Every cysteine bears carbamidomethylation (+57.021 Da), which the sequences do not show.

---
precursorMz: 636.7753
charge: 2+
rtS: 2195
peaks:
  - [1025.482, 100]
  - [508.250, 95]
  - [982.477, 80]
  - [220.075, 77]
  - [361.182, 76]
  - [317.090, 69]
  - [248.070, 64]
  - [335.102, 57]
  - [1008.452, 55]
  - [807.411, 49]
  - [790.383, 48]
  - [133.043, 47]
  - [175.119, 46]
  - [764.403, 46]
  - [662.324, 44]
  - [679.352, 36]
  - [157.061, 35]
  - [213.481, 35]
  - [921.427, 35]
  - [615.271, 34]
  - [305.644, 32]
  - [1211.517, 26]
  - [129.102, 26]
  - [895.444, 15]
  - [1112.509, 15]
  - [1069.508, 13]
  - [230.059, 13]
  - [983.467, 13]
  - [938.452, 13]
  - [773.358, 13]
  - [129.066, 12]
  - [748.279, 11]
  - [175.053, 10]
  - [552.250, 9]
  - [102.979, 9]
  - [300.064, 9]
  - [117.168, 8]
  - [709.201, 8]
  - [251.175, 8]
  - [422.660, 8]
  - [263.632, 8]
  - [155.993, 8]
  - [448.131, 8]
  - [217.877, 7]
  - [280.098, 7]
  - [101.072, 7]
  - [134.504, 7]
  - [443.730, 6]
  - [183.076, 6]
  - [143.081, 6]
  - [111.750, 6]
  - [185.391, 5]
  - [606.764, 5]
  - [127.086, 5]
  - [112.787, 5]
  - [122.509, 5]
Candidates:
1. CSSMQK(+43.01)FGER | very likely
Theoretical neutral mass: 1271.5387 Da | Matched intensity: 64% | Bond coverage: 8 of 9 | Source protein: Albumin (Alb, P07724) | Residues: 224-233
Matched peaks: 101.072 imm(Q), 133.043 a1, 175.119 y1, 220.075 a2, 230.059 b2-H2O, 248.070 b2, 317.090 b3-H2O, 335.102 b3, 361.182 y3, 448.131 b4-H2O, 508.250 y4, 662.324 y5-NH3, 679.352 y5, 748.279 b6-NH3, 790.383 y6-NH3, 807.411 y6, 921.427 y7-NH3, 938.452 y7, 1008.452 y8-NH3, 1025.482 y8, 1112.509 y9

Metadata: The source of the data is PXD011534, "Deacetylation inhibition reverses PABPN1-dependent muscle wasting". The analysed material came from Mus musculus. Recorded for this sample: genotype: PABPN1 knockdown (shRNA); extract: acetyl-lysine peptide enrichment. Digested with trypsin. Instrument: Q Exactive.